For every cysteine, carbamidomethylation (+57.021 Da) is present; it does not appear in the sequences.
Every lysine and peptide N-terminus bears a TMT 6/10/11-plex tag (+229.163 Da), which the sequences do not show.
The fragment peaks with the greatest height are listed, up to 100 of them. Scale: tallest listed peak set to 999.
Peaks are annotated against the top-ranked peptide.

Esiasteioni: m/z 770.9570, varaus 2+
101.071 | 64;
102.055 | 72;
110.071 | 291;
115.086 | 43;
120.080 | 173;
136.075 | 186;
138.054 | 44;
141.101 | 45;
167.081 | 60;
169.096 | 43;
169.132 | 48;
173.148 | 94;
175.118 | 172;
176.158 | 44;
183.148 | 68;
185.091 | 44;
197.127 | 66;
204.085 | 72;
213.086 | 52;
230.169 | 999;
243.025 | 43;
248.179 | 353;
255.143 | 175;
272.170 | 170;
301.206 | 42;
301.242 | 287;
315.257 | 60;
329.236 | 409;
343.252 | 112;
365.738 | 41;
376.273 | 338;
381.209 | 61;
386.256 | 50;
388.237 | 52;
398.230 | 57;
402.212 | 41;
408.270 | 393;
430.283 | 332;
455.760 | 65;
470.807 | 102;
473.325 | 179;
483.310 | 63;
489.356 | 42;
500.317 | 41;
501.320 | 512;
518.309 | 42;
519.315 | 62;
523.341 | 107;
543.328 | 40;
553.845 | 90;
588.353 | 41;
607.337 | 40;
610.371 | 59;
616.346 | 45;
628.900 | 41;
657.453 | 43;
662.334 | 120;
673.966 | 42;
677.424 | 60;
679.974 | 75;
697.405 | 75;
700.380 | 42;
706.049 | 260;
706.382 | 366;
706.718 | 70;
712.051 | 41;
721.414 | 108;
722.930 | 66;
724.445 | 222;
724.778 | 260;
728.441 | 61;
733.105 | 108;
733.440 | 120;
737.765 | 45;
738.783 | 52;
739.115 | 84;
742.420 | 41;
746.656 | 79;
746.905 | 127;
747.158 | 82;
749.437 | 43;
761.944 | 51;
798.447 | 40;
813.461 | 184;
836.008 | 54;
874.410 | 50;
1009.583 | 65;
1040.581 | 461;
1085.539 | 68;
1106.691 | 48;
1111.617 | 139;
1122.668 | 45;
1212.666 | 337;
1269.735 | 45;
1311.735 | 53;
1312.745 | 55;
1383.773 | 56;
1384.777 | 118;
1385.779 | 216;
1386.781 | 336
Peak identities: 175.118 -> y1 +R; 272.170 -> y2 +P; 728.441 -> y6; 1040.581 -> y10; 1111.617 -> y11 +A; 1212.666 -> y12 +T; 329.236 -> b1 +V; 430.283 -> b2 +T; 501.320 -> b3 +A; 742.420 -> b6 +PGS; 813.461 -> b7 +A; 1009.583 -> b9 +PV; 1122.668 -> b10 +L; 1269.735 -> b11 +F; 255.143 -> y2-NH3; 402.212 -> y3-NH3; 483.310 -> b3-H2O; 301.242 -> a1; 473.325 -> a3; 761.944 -> p-H2O^2; 120.080 -> imm. F; 230.169 -> intact tag
Top hit: VTAPGSAPVLFPR (99%)
Mass error: +1.2 ppm
Share of listed intensity explained: 40%
Bond coverage: 9 of 12
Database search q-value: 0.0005
Precursor neutral mass: 1539.899 Da
Residues the ladder does not order: P4-S6, P8-V9

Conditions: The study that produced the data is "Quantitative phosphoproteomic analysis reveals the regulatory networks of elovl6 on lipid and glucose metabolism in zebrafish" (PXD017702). Taxonomy: Danio rerio. Experimental condition: material: liver; extract: IMAC phosphopeptide enrichment; tmt mix: wild type and elovl6 knockout livers. Digestion of the proteins employed trypsin. Instrument used: Q Exactive Plus. Fragmentation used: HCD.